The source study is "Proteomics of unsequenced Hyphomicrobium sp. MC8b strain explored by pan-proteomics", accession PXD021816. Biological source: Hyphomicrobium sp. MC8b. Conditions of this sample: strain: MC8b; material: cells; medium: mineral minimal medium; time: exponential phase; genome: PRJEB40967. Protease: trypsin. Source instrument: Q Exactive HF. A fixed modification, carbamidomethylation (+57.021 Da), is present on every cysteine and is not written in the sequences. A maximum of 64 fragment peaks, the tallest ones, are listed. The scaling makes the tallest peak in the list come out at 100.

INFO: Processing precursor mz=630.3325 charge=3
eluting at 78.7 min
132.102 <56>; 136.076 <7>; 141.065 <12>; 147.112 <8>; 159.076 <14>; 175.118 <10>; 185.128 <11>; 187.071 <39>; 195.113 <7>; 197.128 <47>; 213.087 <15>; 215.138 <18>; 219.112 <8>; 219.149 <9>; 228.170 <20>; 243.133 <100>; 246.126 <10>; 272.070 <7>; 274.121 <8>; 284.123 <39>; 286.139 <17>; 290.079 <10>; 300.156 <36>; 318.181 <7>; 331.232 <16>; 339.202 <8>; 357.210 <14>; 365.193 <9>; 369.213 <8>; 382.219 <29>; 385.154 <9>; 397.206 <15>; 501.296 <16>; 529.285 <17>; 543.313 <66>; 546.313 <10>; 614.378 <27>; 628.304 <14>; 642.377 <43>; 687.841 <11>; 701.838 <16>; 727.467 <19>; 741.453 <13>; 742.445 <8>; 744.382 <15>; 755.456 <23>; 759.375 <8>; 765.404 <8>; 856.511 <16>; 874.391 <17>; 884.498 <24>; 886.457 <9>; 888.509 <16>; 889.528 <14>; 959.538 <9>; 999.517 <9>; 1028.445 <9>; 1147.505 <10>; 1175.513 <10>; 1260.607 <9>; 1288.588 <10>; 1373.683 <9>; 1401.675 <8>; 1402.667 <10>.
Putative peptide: VKECLEDPQRFILEL
Match probability: 0.99
Modified residues: only the fixed ones; Formula: C84H137N21O26S; Theoretical neutral mass: 1887.9764 Da; Intensity explained: 30%; Backbone bonds with an ion: 6 of 14; Protein: Dihydrolipoyllysine-residue succinyltransferase component of 2-oxoglutarate dehydrogenase complex (SAMN04488557_3218, A0A1I7NSC6); Measured neutral mass: 1887.976 Da; Order taken from the database: V1-K2, C4-D7, P8-R10, I12-E14
Peak labels: 132.102 (y(1)), 228.170 (b(2)), 357.210 (b(3)), 874.391 (b(7)), 628.304 (b(10)^2+), 1402.667 (b(11)), 701.838 (b(11)^2+), 243.133 (y(2)-H2O), 886.457 (y(14)-H2O^2+), 339.202 (b(3)-H2O), 382.219 (internal-PQR), 529.285 (internal-PQRF), 755.456 (internal-PQRFIL)